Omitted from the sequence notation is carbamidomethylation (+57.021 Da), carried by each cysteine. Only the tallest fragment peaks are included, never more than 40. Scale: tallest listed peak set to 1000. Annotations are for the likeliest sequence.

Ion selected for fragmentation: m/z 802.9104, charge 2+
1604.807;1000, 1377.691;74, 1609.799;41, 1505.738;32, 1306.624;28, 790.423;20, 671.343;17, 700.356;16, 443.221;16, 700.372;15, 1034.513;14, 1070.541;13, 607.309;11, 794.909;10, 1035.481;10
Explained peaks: y7 at 790.423, y9 +ED at 1034.513, y12 +GSK at 1306.624, y13 +A at 1377.691, y14 +Q at 1505.738, b5 at 443.221, b7 +KE at 700.356, b11 at 1070.541, prec at 1604.807
Best candidate: VQAGSKEDALALCSR [firm]
Modified residues: only the fixed ones | Formula: C65H113N21O24S | Precursor error: +4.6 ppm | Intensity explained: 92% | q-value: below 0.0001 | Protein: SPOR domain-containing protein (BruAb1_0890, Q57DM9) | Neutral mass: 1603.806 Da | Residues whose order the peaks leave open: G4-S5, A9-A11, L12-R15

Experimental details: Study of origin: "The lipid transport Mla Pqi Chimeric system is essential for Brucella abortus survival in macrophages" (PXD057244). The sample is from Brucella abortus. Conditions of this sample: material: cell lysate; extract: Strep-tag affinity pull-down of MpcA (MagStrep XT beads). Protein digestion was performed with trypsin. Spectrometer: timsTOF Pro.